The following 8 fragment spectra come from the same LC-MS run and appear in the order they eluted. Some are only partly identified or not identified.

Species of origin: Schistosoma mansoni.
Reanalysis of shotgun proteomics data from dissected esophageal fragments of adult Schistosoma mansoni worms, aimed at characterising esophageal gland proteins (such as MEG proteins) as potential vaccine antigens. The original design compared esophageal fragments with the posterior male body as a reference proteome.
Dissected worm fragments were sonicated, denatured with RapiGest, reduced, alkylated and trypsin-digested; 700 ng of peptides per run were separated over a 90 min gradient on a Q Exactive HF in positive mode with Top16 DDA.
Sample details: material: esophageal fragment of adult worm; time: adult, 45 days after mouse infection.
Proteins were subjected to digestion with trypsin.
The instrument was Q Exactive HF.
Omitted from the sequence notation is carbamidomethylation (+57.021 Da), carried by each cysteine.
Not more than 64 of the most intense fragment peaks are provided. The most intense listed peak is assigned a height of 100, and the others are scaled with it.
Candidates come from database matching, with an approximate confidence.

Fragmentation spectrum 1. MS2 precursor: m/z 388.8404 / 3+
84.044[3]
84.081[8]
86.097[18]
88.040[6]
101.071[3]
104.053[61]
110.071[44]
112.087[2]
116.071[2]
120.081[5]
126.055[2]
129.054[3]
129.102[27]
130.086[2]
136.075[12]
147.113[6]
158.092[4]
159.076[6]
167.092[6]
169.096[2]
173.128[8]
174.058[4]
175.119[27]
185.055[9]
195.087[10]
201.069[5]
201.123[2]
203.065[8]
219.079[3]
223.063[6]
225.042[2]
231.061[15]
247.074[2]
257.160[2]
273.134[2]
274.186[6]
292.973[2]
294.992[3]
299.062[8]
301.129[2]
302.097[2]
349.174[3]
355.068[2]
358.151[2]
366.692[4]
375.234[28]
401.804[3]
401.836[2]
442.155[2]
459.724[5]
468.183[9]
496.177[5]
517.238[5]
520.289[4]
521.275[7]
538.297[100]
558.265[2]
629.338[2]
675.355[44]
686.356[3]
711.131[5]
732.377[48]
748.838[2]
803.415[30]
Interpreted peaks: 175.119 = y1 +R | 274.186 = y2 +V | 375.234 = y3 +T | 538.297 = y4 +Y | 675.355 = y5 +H | 732.377 = y6 +G | 366.692 = y6²⁺ | 803.415 = y7 +A | 459.724 = y8²⁺ +D | 517.238 = y9²⁺ +D | 247.074 = b2 +MD | 158.092 = y1-NH3 | 257.160 = y2-NH3 | 520.289 = y4-H2O | 521.275 = y4-NH3 | 219.079 = a2 | 167.092 = int(GH-CO) | 173.128 = int(TV-CO) | 195.087 = int(GH) | 201.123 = int(TV) | 203.065 = int(DD-CO) | 231.061 = int(DD) | 273.134 = int(HY-CO) | 301.129 = int(HY) | 302.097 = int(DDA) | 358.151 = int(GHY) | 88.040 = imm(D) | 104.053 = imm(M) | 110.071 = imm(H) | 112.087 = imm(R-NH3) | 136.075 = imm(Y)
Match: MDDAGHYTVR
ID confidence: confident
Alternatives: -
Modified residues: none

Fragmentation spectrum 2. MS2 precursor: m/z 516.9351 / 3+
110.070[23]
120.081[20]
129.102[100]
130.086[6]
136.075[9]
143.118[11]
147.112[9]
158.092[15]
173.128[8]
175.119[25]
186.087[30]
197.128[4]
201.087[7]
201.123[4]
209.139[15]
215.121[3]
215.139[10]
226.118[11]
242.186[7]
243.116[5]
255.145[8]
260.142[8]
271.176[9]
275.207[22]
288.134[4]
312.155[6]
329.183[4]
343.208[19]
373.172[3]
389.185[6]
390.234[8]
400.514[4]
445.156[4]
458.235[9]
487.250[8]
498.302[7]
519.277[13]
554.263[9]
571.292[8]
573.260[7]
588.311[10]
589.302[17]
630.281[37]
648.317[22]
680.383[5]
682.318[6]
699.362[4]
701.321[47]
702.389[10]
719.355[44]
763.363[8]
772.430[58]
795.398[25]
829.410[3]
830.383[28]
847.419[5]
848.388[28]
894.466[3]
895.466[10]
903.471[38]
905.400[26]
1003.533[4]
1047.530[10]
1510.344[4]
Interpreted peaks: 147.112 = y1 +K | 275.207 = y2 +K | 390.234 = y3 +D | 519.277 = y4 +E | 648.317 = y5 +E | 719.355 = y6 +A | 847.419 = y7 +Q | 1047.530 = y9 +SL | 260.142 = b2 +MK | 389.185 = b3 +E | 589.302 = b5 +IS | 702.389 = b6 +L | 129.102 = y1-H2O | 130.086 = y1-NH3 | 829.410 = y7-H2O | 830.383 = y7-NH3 | 243.116 = b2-NH3 | 571.292 = b5-H2O | 329.183 = int(SLQ) | 373.172 = int(EDK) | 445.156 = int(AEED)
Match: MKEISLQAEEDKK
ID confidence: confident
Alternatives: -
Modified residues: none

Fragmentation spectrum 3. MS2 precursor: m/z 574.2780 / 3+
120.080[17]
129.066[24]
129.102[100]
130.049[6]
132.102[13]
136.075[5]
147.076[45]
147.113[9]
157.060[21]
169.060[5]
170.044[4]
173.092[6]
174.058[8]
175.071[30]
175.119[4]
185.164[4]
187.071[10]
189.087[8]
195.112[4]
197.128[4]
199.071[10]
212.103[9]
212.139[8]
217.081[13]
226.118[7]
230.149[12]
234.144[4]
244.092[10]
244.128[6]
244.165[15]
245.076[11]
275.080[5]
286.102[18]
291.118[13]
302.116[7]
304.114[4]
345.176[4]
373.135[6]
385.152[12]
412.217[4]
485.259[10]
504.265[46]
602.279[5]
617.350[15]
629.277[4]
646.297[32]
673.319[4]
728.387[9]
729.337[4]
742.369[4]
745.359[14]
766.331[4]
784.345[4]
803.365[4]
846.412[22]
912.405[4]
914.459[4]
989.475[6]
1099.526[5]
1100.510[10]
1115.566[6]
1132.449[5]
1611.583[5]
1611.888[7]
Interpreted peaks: 132.102 = y1 +L | 504.265 = y4 +KDE | 617.350 = y5 +I | 989.475 = y8 +EDQ | 175.071 = b2 +SS | 304.114 = b3 +E | 728.387 = y6-NH3 | 1099.526 = y9-H2O | 1100.510 = y9-NH3 | 157.060 = b2-H2O | 286.102 = b3-H2O | 147.076 = a2 | 373.135 = int(QED)
Match: SSEATKQEDQIKDEL
ID confidence: probable
Alternatives: -
Modified residues: none

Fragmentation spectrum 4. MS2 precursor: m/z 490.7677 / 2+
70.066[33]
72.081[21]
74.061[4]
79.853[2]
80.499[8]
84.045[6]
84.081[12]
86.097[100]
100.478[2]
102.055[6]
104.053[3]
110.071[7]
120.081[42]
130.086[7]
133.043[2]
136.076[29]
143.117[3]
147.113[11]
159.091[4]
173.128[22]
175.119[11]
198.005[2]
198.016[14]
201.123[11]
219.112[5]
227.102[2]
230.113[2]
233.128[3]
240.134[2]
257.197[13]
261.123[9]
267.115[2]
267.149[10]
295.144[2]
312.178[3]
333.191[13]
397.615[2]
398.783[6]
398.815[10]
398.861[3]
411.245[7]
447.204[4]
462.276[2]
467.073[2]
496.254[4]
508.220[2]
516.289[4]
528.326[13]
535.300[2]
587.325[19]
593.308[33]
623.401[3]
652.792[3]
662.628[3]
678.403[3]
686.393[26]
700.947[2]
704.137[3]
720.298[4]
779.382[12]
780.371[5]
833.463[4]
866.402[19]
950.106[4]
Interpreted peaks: 175.119 = y1 +R | 516.289 = y4 +QNV | 587.325 = y5 +A | 686.393 = y6 +V | 833.463 = y7 +F | 295.144 = b2 +FF | 593.308 = b5 +VAQ | 267.149 = a2 | 72.081 = imm(V) | 84.045 = imm(Q-NH3) | 120.081 = imm(F)
Match: FFVAQNVR
ID confidence: confident
Alternatives: -
Modified residues: none

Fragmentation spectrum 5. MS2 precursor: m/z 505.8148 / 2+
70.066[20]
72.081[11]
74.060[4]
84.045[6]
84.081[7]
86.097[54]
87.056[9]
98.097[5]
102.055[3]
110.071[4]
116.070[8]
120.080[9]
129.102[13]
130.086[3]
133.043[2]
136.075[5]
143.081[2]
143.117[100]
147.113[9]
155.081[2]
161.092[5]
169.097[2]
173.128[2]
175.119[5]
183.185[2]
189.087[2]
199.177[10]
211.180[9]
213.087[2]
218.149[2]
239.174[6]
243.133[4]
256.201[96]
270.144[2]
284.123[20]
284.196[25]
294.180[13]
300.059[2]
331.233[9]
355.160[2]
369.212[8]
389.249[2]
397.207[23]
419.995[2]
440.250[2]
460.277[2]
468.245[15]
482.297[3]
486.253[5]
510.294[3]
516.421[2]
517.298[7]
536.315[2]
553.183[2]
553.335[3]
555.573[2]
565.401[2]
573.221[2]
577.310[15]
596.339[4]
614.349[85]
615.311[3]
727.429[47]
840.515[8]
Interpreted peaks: 175.119 = y1 +R | 727.429 = y5 | 284.196 = b3 +AIV | 256.201 = a3 | 70.066 = imm(P) | 72.081 = imm(V) | 86.097 = imm(L/I)
Match: AIVWRIPR
ID confidence: possible
Alternatives: -

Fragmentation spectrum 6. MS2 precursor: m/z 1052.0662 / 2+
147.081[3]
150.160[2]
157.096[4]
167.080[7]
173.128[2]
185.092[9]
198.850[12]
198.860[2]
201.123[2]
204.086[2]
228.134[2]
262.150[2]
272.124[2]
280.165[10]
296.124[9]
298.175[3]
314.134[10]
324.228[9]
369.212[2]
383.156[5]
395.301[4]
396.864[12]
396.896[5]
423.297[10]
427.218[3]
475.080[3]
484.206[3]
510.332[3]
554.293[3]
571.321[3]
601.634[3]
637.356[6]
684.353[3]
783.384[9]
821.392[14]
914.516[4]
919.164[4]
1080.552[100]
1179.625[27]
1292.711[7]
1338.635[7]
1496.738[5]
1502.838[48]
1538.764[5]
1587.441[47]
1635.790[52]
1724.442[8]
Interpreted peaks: 783.384 = y7 | 1080.552 = y10 +PTV | 1179.625 = y11 +V | 1292.711 = y12 +L | 1502.838 = y14 +PL | 201.123 = b2 +TV | 173.128 = a2 | 272.124 = int(SPS) | 280.165 = int(VPT-H2O) | 296.124 = int(PSE-H2O) | 298.175 = int(VPT) | 314.134 = int(PSE) | 324.228 = int(PLL) | 423.297 = int(PLLV) | 427.218 = int(SEPL) | 637.356 = int(PSEPLL)
Match: TVSPSEPLLVPTVGTLDSYK
ID confidence: probable
Alternatives: -
Modified residues: none | Protein match: Putative sorting and assembly machinery (Sam50) protein (A0A3Q0KSI1) | Species: Schistosoma mansoni

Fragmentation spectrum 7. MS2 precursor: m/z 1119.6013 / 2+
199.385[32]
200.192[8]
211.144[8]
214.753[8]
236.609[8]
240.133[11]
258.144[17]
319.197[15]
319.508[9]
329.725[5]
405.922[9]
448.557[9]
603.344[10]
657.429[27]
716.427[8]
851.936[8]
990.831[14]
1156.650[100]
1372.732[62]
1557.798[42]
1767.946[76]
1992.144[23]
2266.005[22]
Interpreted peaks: 319.197 = y3 +TAK | 603.344 = y6 +NAV | 716.427 = y7 +L | 1156.650 = y11 | 1372.732 = y13 +SE | 1557.798 = y15 +GQ | 1767.946 = y17 +PL | 258.144 = b3 +VSA | 240.133 = b3-H2O | 211.144 = int(PL)
Match: VSAVNPLGQSEPTELLNAVTAK
ID confidence: probable
Alternatives: -
Modified residues: none

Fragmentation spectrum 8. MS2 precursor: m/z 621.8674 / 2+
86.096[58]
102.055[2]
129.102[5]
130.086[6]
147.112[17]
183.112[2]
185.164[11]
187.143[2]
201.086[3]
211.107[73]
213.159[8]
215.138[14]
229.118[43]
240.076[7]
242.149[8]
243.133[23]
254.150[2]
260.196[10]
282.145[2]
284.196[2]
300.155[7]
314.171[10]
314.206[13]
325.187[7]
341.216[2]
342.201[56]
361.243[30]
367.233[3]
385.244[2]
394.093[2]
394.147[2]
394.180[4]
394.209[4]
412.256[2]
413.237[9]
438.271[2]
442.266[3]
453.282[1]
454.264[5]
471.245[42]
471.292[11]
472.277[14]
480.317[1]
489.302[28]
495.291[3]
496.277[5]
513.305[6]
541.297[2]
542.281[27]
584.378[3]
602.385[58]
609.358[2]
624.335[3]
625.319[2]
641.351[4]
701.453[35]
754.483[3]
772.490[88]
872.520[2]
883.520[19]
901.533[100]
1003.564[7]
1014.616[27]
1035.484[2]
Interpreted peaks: 147.112 = y1 +K | 260.196 = y2 +L | 361.243 = y3 +T | 489.302 = y4 +Q | 602.385 = y5 +L | 701.453 = y6 +V | 772.490 = y7 +A | 901.533 = y8 +E | 1014.616 = y9 +L | 229.118 = b2 +[+42.0106]-SV | 342.201 = b3 +L | 471.245 = b4 +E | 542.281 = b5 +A | 641.351 = b6 +V | 129.102 = y1-H2O | 130.086 = y1-NH3 | 471.292 = y4-H2O | 472.277 = y4-NH3 | 584.378 = y5-H2O | 754.483 = y7-H2O | 883.520 = y8-H2O | 442.266 = y8-H2O²⁺ | 211.107 = b2-H2O | 102.055 = a1 | 314.206 = a3 | 185.164 = int(VL-CO) | 187.143 = int(TL-CO) | 201.086 = int(EA) | 213.159 = int(VL) | 215.138 = int(TL) | 242.149 = int(LQ) | 243.133 = int(LE) | 282.145 = int(EAV-H2O) | 284.196 = int(AVL) | 300.155 = int(EAV) | 314.171 = int(LEA) | 341.216 = int(VLQ) | 412.256 = int(AVLQ) | 413.237 = int(VLEA) | 86.096 = imm(L/I)
Match: [+42.0106]-SVLEAVLQTLK
ID confidence: confident
Alternatives: -
Modified residues: acetylation on the N-terminus | Protein match: Serine/threonine-protein phosphatase 4 regulatory subunit 4-like (A0A5K4F325) | Species: Schistosoma mansoni